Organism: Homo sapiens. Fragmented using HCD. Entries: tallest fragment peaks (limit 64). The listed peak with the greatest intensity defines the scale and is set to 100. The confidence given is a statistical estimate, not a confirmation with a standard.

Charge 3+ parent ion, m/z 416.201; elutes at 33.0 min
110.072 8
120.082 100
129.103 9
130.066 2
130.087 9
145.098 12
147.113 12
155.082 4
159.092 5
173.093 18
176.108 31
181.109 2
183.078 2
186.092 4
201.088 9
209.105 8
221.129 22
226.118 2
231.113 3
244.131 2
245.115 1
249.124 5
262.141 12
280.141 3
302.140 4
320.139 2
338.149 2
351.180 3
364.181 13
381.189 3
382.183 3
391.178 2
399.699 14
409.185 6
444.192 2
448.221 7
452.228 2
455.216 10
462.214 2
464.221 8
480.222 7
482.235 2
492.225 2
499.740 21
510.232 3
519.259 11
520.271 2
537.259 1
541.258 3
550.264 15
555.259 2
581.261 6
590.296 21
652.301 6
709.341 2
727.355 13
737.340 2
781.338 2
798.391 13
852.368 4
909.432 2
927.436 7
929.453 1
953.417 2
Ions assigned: 147.11 y1+ +K, 262.14 y2+ +D, 448.22 y3+ +W, 519.26 y4+ +A, 590.30 y5+ +A, 727.36 y6+ +H, 364.18 y6++, 798.39 y7+ +A, 399.70 y7++, 927.44 y8+ +E, 464.22 y8++, 499.74 y9++ +A, 550.26 y10++ +T, 249.12 b2+ +FT, 129.10 y1-H2O+, 130.09 y1-NH3+, 244.13 y2-H2O+, 245.12 y2-NH3+, 709.34 y6-H2O+, 909.43 y8-H2O+, 455.22 y8-H2O++, 541.26 y10-H2O++, 231.11 b2-H2O+, 221.13 a2+, 145.10 int TA-CO, 155.08 int TA-H2O, 173.09 int TA, 181.11 int AH-CO, 183.08 int AE-H2O, 201.09 int AE, 209.11 int AH, 280.14 int AHA, 320.14 int EAH-H2O, 338.15 int EAH, 351.18 int AHAA, 409.19 int AEAH, 444.19 int AAWD, 110.07 imm. H, 120.08 imm. F, 159.09 imm. W
Proposed peptides:
- FTAEAHAAWDK (99%)
Modifications: none | Monoisotopic mass: 1245.5778 Da | Matched intensity: 81% | Backbone bonds with an ion: 10 of 10 | From protein: Hemoglobin subunit zeta (HBZ, P02008) | Neutral mass: 1245.581 Da | Order not fixed by the main ion series: none